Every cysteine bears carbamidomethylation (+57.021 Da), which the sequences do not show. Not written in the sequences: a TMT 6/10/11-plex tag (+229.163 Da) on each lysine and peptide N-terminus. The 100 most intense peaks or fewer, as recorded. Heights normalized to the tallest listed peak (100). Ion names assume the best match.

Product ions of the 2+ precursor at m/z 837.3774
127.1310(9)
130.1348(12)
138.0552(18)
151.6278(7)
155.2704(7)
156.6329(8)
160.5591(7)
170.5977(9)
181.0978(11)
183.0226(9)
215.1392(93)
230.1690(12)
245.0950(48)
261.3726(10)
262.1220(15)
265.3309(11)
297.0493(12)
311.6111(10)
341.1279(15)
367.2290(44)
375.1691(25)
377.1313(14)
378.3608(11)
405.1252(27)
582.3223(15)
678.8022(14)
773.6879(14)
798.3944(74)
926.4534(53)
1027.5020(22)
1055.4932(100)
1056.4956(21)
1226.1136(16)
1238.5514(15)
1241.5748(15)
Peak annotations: y2 (215.1392) | y3 (375.1691) | b1 (367.2290) | b3 (582.3223) | b5 (798.3944) | b6 (926.4534) | b7 (1055.4932) | a7 (1027.5020) | internal PM[+15.9949] (245.0950) | internal PM[+15.9949]C (405.1252) | tag ion (230.1690) | reporter ion (127.1310) | reporter ion (130.1348) | b7 isotope (1056.4956)
Ranked matches:
- HSQTDQEPM[+15.9949]CPV [highly likely, 85%]
- HSQTDQEP[+15.9949]MCPV [less likely, 10%]
Intensity explained: 69%; Bond coverage: 7 of 11; Precursor neutral mass: 1672.740 Da

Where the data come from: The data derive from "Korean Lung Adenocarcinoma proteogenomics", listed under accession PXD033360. The analysed material came from Homo sapiens. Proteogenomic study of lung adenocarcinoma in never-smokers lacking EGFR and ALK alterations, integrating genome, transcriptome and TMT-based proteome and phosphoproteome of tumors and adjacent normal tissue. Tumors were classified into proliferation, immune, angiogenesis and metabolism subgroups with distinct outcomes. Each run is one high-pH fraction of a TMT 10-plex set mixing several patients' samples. Experimental condition: material: lung tissue; clinical group: never-smoker lung adenocarcinoma without EGFR or ALK alteration; extract: tryptic peptides, high-pH reversed-phase fraction, global proteome; fraction: 24. The sample was digested using trypsin. How were the spectra acquired? On Q Exactive, using HCD.